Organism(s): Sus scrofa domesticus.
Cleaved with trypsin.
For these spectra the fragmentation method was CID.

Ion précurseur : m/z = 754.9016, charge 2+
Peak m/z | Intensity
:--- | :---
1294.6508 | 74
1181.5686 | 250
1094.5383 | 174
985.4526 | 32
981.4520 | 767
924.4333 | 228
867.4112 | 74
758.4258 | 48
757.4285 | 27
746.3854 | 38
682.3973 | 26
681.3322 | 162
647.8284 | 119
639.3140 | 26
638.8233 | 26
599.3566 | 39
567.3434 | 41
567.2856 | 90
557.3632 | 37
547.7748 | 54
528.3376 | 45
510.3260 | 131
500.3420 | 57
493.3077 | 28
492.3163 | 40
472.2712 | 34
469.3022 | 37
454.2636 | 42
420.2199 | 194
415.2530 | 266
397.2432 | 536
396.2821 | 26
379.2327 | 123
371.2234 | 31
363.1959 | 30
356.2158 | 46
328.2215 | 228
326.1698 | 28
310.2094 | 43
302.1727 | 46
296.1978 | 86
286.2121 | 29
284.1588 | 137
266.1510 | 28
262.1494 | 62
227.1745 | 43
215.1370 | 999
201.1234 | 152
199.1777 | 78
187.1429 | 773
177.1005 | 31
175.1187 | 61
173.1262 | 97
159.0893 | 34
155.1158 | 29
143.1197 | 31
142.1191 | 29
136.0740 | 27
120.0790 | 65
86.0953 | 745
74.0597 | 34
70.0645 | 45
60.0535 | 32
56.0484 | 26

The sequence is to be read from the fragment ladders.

The precursor at m/z 754.9016 with charge 2+ has a neutral mass of 1507.789 Da.

y ladder, starting at 19.018 for water plus a proton, read from the C-terminus:
y1 175.1187: +156.1009 = R
y2 262.1494: +87.0307 = S
y3 363.1959: +101.0465 = T
y4 420.2199: +57.0240 = G
y5 567.2856: +147.0657 = F
y6 681.3322: +114.0466 = N
y7 867.4112: +186.0790 = W
y8 924.4333: +57.0221 = G
y9 981.4520: +57.0187 = G
y10 1094.5383: +113.0863 = L/I
y11 1181.5686: +87.0303 = S
y12 1294.6508: +113.0822 = L/I
How far from the last y ion to MH+? 214.15 = a gap that could be L/I + T

b ions read from the N-terminal end; the starting point is a proton (1.007):
b2 215.1370: +214.1297 = a gap that could be L/I + T
b3 328.2215: +113.0845 = L/I
b4 415.2530: +87.0315 = S
b5 528.3376: +113.0846 = L/I

What the steps support is {214.1297}LSLGGWNFGTSR; they leave the rest open. I and L are not distinguished.

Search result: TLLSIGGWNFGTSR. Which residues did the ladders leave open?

The gap of 214.1297 is TL, calculated 214.132.
The peptide's calculated mass is 1507.778 Da.

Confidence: almost certain, 99%
Peak labels: y1+ (175.1187); y2+ (262.1494); y3+ (363.1959); y4+ (420.2199); y5+ (567.2856); y6+ (681.3322); y7+ (867.4112); y8+ (924.4333); y9+ (981.4520); y10+ (1094.5383); y10++ (547.7748); y11+ (1181.5686); y12+ (1294.6508); y12++ (647.8284); b2+ (215.1370); b3+ (328.2215); b4+ (415.2530); b5+ (528.3376); y12-H2O++ (638.8233); y12-NH3++ (639.3140); b3-H2O+ (310.2094); b4-H2O+ (397.2432); b5-H2O+ (510.3260); b6-H2O+ (567.3434); a1+ (74.0597); a2+ (187.1429); a5+ (500.3420); parent-NH3++ (746.3854); int. LS-CO (173.1262); int. LS (201.1234); int. LL (227.1745); imm. L/I (86.0953); imm. F (120.0790); imm. W (159.0893)